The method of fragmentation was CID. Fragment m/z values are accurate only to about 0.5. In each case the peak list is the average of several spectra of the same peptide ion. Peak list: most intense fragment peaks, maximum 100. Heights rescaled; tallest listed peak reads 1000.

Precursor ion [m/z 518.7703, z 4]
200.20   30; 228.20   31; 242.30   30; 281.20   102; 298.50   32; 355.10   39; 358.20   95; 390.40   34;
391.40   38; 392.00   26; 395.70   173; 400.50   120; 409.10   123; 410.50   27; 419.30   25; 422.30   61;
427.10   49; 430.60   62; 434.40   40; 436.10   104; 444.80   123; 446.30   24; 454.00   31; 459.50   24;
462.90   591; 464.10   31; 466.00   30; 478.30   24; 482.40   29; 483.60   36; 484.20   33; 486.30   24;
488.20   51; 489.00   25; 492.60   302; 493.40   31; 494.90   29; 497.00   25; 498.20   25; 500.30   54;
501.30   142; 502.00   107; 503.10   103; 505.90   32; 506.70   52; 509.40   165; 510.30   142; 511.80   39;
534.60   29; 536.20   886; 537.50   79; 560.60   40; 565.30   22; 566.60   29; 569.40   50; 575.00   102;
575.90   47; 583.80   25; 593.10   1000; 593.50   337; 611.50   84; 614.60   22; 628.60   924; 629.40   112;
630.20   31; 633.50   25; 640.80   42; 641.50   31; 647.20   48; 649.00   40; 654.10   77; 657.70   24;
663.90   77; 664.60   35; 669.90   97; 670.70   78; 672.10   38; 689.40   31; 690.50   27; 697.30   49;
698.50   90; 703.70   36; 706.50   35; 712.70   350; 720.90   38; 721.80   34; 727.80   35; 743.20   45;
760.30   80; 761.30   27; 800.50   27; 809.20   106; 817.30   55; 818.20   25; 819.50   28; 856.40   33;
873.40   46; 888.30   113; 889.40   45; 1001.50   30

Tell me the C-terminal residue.
It is lysine (K).

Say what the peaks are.
y4 482.40; y5 569.40; y6 697.30; y9 2+ 462.90; y10 2+ 536.20; y10 3+ 358.20; y11 2+ 593.10; y11 3+ 395.70; y12 2+ 628.60; b7 817.30; b7 2+ 409.10; b8 888.30; b8 2+ 444.80; b9 1001.50; b9 2+ 501.30; b10 2+ 575.00; b7 isotope 818.20; b8 isotope 889.40

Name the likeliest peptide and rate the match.
LKTEC[Carbamidomethyl]NAALFGAVQSPTHK, probability 99%

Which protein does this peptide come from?
Homoisocitrate dehydrogenase (lys12, O14104), residues 67 to 85.